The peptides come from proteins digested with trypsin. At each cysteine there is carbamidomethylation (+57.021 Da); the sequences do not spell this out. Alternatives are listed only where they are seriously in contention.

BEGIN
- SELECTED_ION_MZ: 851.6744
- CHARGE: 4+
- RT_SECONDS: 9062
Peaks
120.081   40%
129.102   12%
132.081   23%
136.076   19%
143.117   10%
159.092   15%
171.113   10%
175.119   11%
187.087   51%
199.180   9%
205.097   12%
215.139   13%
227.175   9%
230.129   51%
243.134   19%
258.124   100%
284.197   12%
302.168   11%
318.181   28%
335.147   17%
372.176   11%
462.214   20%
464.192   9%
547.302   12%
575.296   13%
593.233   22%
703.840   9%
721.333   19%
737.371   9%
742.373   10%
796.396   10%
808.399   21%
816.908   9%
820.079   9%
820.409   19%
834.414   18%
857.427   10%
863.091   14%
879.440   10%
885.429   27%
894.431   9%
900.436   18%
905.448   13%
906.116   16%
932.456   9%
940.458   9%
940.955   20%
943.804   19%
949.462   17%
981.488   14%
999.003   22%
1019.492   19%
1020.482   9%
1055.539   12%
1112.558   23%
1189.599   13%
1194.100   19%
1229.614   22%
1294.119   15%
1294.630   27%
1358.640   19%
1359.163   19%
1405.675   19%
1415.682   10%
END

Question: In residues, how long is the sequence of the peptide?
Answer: Peptide length = 29 residues.

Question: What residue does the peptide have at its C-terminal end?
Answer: It is arginine (R).

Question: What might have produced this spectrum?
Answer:
* AWFGLLEEAYNLVQHQVSEGLNALKEECR [99%]

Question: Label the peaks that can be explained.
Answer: 175.119 y1, 335.147 y2, 464.192 y3, 593.233 y4, 721.333 y5, 834.414 y6, 905.448 y7, 1019.492 y8, 1189.599 y10, 1405.675 y12, 816.908 y14(2+), 885.429 y15(2+), 949.462 y16(2+), 999.003 y17(2+), 1055.539 y18(2+), 1112.558 y19(2+), 1194.100 y20(2+), 796.396 y20(3+), 1229.614 y21(2+), 820.079 y21(3+), 1294.119 y22(2+), 863.091 y22(3+), 1358.640 y23(2+), 906.116 y23(3+), 943.804 y24(3+), 981.488 y25(3+), 258.124 b2, 462.214 b4, 575.296 b5, 1294.630 b11, 808.399 y14-17(2+), 940.458 y16-18(2+), 940.955 y16-17(2+), 230.129 a2, 547.302 a5, 143.117 internal-GL-28, 171.113 internal-GL, 199.180 internal-LL-28, 205.097 internal-FG, 215.139 internal-LE-28, 227.175 internal-LL, 243.134 internal-LE, 284.197 internal-GLL, 318.181 internal-FGL, 372.176 internal-LEE, 120.081 Imm-F, 136.076 Imm-Y, 159.092 Imm-W, 820.409 y21(3+) 13C

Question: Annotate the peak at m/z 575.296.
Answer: Identity of m/z 575.296: b5 - the first 5 residues (AWFGL), charge 1+.